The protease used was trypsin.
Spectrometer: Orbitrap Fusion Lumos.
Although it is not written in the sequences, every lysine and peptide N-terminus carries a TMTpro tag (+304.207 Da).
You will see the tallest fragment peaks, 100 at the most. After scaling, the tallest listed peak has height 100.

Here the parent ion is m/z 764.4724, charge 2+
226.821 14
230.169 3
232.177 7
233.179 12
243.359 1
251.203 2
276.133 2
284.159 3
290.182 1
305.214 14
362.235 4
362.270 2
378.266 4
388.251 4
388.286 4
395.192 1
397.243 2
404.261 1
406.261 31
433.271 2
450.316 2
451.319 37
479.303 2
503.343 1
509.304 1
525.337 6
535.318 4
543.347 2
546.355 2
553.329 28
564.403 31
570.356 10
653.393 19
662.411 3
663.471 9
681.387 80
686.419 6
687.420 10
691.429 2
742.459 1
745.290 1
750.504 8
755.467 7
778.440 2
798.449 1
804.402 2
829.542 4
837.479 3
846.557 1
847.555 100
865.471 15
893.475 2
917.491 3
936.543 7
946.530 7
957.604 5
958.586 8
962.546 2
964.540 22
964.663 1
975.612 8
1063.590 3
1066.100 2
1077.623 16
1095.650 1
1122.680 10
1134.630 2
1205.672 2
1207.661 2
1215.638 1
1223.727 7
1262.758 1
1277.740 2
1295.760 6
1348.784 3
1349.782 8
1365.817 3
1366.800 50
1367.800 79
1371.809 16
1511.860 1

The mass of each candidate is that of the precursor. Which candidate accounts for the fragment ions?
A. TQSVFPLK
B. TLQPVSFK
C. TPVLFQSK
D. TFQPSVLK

Candidate D: TFQPSVLK. Count the b and y ions that match: 6 for A, 4 for B, 4 for C and 14 for D.

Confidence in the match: high, 99%
Peak identities: 276.133 internal FQ, 284.159 internal PSV, 305.214 cleaved tag, 378.266 a1, 397.243 internal PSVL, 406.261 b1, 451.319 y1, 479.303 y6-H2O^2, 525.337 a2, 535.318 b2-H2O, 553.329 b2, 564.403 y2, 653.393 a3, 663.471 y3, 681.387 b3, 750.504 y4, 755.467 prec-H2O^2, 778.440 b4, 829.542 y5-H2O, 837.479 a5, 847.555 y5, 865.471 b5, 936.543 a6, 946.530 b6-H2O, 957.604 y6-H2O, 958.586 y6-NH3, 964.540 b6, 975.612 y6, 1077.623 b7, 1122.680 y7